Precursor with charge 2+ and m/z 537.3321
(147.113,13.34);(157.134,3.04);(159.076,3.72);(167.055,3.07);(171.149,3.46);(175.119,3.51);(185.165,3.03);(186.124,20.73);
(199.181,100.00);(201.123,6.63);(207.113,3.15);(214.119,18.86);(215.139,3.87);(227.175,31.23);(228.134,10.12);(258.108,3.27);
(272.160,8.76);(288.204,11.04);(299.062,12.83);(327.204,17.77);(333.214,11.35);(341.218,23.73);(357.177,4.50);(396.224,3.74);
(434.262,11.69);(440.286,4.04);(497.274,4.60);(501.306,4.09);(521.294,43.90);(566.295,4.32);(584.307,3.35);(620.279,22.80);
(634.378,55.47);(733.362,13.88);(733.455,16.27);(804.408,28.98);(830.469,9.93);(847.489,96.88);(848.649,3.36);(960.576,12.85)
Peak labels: 147.11 y(1) +K, 333.21 y(3) +SV, 434.26 y(4) +T, 521.29 y(5) +S, 634.38 y(6) +I, 847.49 y(8) +NV, 960.58 y(9) +I, 227.18 b(2) +II, 341.22 b(3) +N, 440.29 b(4) +V, 830.47 y(8)-NH3, 199.18 a(2), 186.12 int(NV-CO), 201.12 int(IS), 214.12 int(NV), 228.13 int(IN), 327.20 int(INV)
Interpretation: IINVISTSVK (prob. 98%)
Modified residues: none | Monoisotopic mass: 1072.6492 Da | Mass error: +0.4 ppm | Share of listed intensity explained: 74% | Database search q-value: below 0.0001 | Observed mass: 1072.650 Da

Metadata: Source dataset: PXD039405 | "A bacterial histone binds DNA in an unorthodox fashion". The sample: organism: Bdellovibrio bacteriovorus; material: cells; extract: whole cell extract; method: Q Exactive, HCD, 120 min gradient. Digest: trypsin. How were the ions fragmented? By HCD.